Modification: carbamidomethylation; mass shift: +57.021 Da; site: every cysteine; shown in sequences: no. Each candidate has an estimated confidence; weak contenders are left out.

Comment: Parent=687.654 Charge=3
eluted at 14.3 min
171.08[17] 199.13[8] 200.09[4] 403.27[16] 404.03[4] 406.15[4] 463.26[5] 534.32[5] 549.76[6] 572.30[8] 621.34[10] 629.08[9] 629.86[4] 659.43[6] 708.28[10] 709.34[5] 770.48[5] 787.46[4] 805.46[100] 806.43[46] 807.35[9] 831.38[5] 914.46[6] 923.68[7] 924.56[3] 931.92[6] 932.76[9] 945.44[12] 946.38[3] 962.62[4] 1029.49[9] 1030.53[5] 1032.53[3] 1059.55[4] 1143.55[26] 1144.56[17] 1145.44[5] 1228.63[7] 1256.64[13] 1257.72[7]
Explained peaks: b2 at 199.13; y9++ at 403.27; y4 at 406.15; y5 at 463.26; y6 at 534.32; b11++ at 572.30; y7 at 621.34; b12++ at 629.08; y8 at 708.28; y8 isotope at 709.34; b7 at 770.48; y9-H2O at 787.46; y9 at 805.46; y9 isotope at 806.43; b9 at 914.46; y19++ at 931.92; b10 at 1029.49; b10 isotope at 1030.53; y11 at 1032.53; b11 at 1143.55; b11 isotope at 1144.56; b12 at 1256.64; b12 isotope at 1257.72
Proposed peptides:
- VVGDRENGSDNLPSSAGSGDK	99%
Modifications: none
Chemical formula: C81H133N27O36
Theoretical neutral mass: 2059.9407 Da
Intensity explained: 75%
Cleavages seen: 11 of 20
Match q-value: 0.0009
Source protein: Tumor protein D54 (TPD52L2, O43399)
Residues: 178-198

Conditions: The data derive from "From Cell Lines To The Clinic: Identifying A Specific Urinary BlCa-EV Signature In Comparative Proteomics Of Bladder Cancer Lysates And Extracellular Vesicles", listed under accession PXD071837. The material is from Homo sapiens. Protease for the digest: trypsin. Fragmentation was carried out by HCD, with Orbitrap Eclipse as the instrument. The fragment scans are low resolution (about ±0.5 m/z).